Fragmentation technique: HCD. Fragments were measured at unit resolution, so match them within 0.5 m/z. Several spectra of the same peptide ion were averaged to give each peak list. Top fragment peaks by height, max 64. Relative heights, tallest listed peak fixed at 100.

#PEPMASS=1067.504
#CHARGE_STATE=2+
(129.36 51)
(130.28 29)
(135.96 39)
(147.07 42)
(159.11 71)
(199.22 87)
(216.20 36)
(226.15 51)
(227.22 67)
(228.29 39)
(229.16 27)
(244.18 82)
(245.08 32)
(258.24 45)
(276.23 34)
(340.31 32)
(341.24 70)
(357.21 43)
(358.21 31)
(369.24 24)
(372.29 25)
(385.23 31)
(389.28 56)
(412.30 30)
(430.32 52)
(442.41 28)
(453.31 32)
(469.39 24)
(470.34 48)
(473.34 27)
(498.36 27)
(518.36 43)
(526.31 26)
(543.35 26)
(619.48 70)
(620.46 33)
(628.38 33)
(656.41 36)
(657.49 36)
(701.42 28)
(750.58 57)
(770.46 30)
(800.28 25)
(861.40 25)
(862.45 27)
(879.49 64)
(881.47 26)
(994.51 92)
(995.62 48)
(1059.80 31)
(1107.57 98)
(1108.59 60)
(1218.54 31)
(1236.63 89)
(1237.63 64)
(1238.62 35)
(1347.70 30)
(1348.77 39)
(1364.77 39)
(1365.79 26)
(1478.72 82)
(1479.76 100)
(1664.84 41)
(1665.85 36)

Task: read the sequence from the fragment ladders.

Precursor m/z 1067.504 at 2+ works out to 2132.993 Da neutral mass.

y-ion series, C-terminus onward, starting at 19.018 (water plus a proton):
y1 147.07: +128.05 = K/Q
y2 276.23: +129.16 = E
y3 389.28: +113.05 = L/I
y4 518.36: +129.08 = E
y5 619.48: +101.12 = T
y6 750.58: +131.10 = M
y7 879.49: +128.91 = E
y8 994.51: +115.02 = D
y9 1107.57: +113.06 = L/I
y10 1236.63: +129.06 = E
y11 1364.77: +128.14 = K/Q
y12 1478.72: +113.95 = N
y13 1664.84: +186.12 = W
Last y ion to MH+: 469.16 = residues not identified by this step

b fragments, read from the N-terminus, starting with one proton (1.007):
b2 227.22: +226.21 = a gap that could be E + P, or L/I + L/I
b3 341.24: +114.02 = N
b4 470.34: +129.10 = E
b5 656.41: +186.07 = W
b6 770.46: +114.05 = N

What the steps support is [gap 226.21]NEWN(K/Q)ELDEMTELE(K/Q); they leave the rest open. Each L may be isoleucine.

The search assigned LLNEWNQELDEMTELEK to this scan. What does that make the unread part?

LL weighs 226.168, for the gap of 226.21.
Total: 2132.994 Da calculated, 2132.993 Da from the precursor.

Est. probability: 99%
Annotation:
- y9, 1107.57
- y8, 994.51
- y10, 1236.63
- a2, 199.22
- y12, 1478.72
- imm(W), 159.11
- y5, 619.48
- b3, 341.24
- b2, 227.22
- y7, 879.49
- y10 isotope, 1237.63
- y9 isotope, 1108.59
- y6, 750.58
- y3, 389.28
- y8 isotope, 995.62
- b4, 470.34
- y4, 518.36
- y1, 147.07
- y13, 1664.84
- y11, 1364.77
- b5, 656.41
- y13 isotope, 1665.85
- y2, 276.23
- a5, 628.38
- y5 isotope, 620.46
- b4-NH3, 453.31
- b6, 770.46
- a4, 442.41
- y7-NH3, 862.45
- y11 isotope, 1365.79
- b7-NH3, 881.47
- y7-H2O, 861.40
- y3-NH3, 372.29